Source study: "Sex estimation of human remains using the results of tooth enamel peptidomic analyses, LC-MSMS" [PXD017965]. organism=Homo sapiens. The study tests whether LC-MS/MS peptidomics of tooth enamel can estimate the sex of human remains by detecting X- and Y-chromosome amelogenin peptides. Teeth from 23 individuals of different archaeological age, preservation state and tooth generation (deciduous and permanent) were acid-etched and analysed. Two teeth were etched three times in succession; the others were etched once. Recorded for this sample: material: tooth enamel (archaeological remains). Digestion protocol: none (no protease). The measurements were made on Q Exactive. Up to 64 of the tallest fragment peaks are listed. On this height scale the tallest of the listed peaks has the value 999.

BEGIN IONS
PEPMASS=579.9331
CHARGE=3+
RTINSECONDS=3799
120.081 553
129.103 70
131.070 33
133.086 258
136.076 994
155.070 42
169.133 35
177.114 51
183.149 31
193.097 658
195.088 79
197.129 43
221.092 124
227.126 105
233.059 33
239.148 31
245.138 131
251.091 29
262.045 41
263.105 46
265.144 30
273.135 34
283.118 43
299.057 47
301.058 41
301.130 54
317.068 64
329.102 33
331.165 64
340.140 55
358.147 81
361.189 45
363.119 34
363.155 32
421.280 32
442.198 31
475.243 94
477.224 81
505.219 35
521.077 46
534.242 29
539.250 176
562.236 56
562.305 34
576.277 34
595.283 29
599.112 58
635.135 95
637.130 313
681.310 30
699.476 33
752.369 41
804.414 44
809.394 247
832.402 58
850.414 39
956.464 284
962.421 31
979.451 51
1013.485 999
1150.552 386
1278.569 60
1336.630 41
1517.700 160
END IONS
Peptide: GYFGYHGFGGRPPYY - 0.99
Modified residues: none
Elemental formula: C86H104N20O20
Error: +2.2 ppm
Bonds covered: 8 of 14
Protein's organism: Homo sapiens
Measured neutral mass: 1736.777 Da
Residues whose order the peaks leave open: G1-Y2, F3-Y5, G10-R11, P13-Y15
Matched peaks: 442.198 [y3]; 539.250 [y4]; 752.369 [y6]; 809.394 [y7]; 956.464 [y8]; 1013.485 [y9]; 1150.552 [y10]; 1517.700 [y13]; 221.092 [b2]; 363.155 [b6++]; 193.097 [a2]; 195.088 [int HG]; 273.135 [int YH-CO]; 301.130 [int YH]; 505.219 [int FGYH]; 120.081 [Imm-F]; 136.076 [Imm-Y]